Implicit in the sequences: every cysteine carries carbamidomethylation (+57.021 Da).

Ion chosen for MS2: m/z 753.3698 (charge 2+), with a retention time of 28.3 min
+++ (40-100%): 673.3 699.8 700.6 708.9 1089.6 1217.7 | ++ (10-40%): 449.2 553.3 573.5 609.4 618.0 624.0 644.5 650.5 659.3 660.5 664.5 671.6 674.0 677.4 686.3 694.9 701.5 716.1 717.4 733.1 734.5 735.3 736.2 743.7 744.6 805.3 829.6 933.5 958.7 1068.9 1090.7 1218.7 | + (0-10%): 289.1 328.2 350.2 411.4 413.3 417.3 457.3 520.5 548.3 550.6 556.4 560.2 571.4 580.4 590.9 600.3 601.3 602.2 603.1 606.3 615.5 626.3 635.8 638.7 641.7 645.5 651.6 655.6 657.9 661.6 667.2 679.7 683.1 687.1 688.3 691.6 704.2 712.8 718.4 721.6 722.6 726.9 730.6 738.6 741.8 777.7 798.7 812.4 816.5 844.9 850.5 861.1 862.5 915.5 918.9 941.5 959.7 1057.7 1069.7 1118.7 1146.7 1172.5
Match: VSFDVEQGARGAQAA
Confidence: high, 99%
Matched intensity: 48%
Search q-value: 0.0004
Source protein: Cold shock protein CspC (cspC, P39158)
Neutral mass: 1504.725 Da
Termini: one end was not made by the enzyme
Fragment ions:
y5	417.3
y6 +R	573.5
y7 +A	644.5
y8 +G	701.5
y9 +Q	829.6
y10 +E	958.7
y11 +V	1057.7
y14²⁺ +SFD	704.2
b4	449.2
b5 +V	548.3
b6 +E	677.4
b7 +Q	805.3
b8 +G	862.5
b9 +A	933.5
b10 +R	1089.6
b11 +G	1146.7
b12 +A	1217.7
b12²⁺	609.4
b13²⁺ +Q	673.3
b14²⁺ +A	708.9
y6-NH3	556.4
y10-NH3	941.5
b6-H2O	659.3
b9-H2O	915.5
a11	1118.7
y7 M+1	645.5
b6-H2O M+1	660.5
y10 M+1	959.7
b10 M+1	1090.7
b12 M+1	1218.7

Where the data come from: The analysed material came from Bacillus subtilis subsp. subtilis str. 168. Conditions of this sample: strain: 168 trp+; material: cells (intracellular proteins); extract: Lys-C digest; method: LTQ Orbitrap Elite, CID. These are CID spectra. Low-resolution MS/MS; allow 0.5 m/z on fragment masses.